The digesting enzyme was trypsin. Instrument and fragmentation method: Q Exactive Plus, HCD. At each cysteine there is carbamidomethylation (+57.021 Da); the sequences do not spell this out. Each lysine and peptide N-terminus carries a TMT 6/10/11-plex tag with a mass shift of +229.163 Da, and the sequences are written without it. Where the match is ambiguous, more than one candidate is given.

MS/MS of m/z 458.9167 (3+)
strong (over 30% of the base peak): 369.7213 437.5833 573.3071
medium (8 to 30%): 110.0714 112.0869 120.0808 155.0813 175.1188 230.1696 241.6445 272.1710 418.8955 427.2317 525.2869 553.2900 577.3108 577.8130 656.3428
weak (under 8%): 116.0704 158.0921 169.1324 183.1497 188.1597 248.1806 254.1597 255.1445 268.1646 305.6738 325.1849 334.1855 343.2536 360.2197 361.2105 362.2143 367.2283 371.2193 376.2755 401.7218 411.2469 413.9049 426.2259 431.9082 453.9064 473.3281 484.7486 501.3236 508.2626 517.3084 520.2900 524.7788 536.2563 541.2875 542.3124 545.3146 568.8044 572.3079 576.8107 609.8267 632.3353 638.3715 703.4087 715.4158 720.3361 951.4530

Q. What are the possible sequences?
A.
* LDDM[Oxidation]INRPR (0.99)

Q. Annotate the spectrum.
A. y1+ (175.12), y2+ (272.17), y4+ (542.31), y6++ (401.72), b1+ (343.25), b3+ (573.31), b4+ (720.34), y1-NH3+ (158.09), y2-H2O+ (254.16), y2-NH3+ (255.14), y3-NH3+ (411.25), y4-NH3+ (525.29), y5-NH3+ (638.37), y6-CH4SO++ (369.72), b4-CH4SO+ (656.34), a3+ (545.31), parent-CH4SO+++ (437.58), immonium R-NH3 (112.09), cleaved tag (230.17)

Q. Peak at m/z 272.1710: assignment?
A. Peak at m/z 272.1710, assigned y2+: the last 2 residues (PR), charge 1+.

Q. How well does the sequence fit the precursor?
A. The error is -0.4 ppm, given a calculated m/z of 458.9169.

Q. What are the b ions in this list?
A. b1, b3 and b4.